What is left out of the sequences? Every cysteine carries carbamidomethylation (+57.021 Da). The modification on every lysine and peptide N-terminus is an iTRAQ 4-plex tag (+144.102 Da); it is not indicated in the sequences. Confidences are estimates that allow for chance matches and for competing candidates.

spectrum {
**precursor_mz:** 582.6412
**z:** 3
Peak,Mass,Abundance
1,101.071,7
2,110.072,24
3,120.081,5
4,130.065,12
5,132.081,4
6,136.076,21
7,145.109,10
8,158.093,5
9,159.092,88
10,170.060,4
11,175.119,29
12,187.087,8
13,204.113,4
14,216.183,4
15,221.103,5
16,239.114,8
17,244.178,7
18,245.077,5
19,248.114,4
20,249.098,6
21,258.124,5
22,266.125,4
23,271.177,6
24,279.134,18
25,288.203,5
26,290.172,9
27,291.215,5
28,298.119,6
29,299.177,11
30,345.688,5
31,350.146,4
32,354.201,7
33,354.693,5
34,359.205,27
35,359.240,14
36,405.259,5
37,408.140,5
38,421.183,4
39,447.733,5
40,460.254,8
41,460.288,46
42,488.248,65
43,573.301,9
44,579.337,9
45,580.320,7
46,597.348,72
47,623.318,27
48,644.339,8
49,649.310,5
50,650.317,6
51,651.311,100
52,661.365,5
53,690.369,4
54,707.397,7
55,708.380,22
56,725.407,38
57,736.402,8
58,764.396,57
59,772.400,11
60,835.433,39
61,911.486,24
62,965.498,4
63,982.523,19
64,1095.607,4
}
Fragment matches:
  175.12 y1 +R
  288.20 y2 +L
  359.24 y3 +A
  460.29 y4 +T
  597.35 y5 +H
  299.18 y5^2
  725.41 y6 +Q
  911.49 y7 +W
  982.52 y8 +A
  1095.61 y9 +L
  244.18 b1 +V
  359.21 b2 +D
  488.25 b3 +E
  651.31 b4 +Y
  764.40 b5 +L
  835.43 b6 +A
  158.09 y1-NH3
  271.18 y2-NH3
  579.34 y5-H2O
  580.32 y5-NH3
  290.17 y5-H2O^2
  707.40 y6-H2O
  708.38 y6-NH3
  354.20 y6-H2O^2
  354.69 y6-NH3^2
  447.73 y7-NH3^2
  965.50 y8-NH3
  216.18 a1
  460.25 a3
  623.32 a4
  736.40 a5
  221.10 int(HT-H2O)
  239.11 int(HT)
  245.08 int(DE)
  258.12 int(AW)
  266.13 int(QH)
  408.14 int(DEY)
  101.07 imm(Q)
  110.07 imm(H)
  136.08 imm(Y)
  159.09 imm(W)
  145.11 intact tag
Peptide: VDEYLAWQHTALR, probability 99%
Monoisotopic mass: 1744.9019 Da | Precursor neutral mass: 1744.902 Da

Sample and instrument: Derived from Mus musculus. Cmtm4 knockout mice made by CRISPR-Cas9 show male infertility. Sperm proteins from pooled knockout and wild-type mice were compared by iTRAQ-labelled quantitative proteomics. Recorded for this sample: material: sperm; itraq mix: Cmtm4 knockout and wild type. Enzyme used for proteolysis: trypsin. The experiment used Q Exactive as its mass spectrometer.